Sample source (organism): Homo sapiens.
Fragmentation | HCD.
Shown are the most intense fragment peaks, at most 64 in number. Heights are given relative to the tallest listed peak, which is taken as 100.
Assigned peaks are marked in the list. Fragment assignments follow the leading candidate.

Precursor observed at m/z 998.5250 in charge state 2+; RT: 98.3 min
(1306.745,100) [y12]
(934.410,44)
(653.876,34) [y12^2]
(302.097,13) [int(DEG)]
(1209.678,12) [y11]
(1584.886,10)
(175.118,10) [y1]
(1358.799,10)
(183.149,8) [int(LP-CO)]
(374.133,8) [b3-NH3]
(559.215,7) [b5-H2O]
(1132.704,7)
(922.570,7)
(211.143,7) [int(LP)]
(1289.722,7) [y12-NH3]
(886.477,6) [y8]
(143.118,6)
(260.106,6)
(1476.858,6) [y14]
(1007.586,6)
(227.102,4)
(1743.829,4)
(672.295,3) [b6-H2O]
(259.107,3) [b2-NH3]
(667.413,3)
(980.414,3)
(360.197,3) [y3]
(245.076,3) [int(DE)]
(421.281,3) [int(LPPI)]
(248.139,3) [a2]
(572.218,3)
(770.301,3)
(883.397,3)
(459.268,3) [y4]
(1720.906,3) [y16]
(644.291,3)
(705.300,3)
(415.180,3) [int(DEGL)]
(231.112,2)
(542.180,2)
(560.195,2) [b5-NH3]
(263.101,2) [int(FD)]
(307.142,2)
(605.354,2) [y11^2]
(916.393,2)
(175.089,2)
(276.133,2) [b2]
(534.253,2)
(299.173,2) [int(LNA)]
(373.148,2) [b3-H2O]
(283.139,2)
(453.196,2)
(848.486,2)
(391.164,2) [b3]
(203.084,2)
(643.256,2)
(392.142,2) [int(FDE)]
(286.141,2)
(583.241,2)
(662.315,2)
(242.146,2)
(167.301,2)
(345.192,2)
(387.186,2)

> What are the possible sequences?
QFDEGLPPILNALEVQGR
Probability correct: 99%
Other contenders: nothing close

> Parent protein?
ATP synthase F(1) complex subunit beta, mitochondrial (ATP5F1B, P06576), residues 74 to 91.

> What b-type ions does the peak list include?
b2 and b3.

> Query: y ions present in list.
y1, y3, y4, y8, y11, y12, y14 and y16.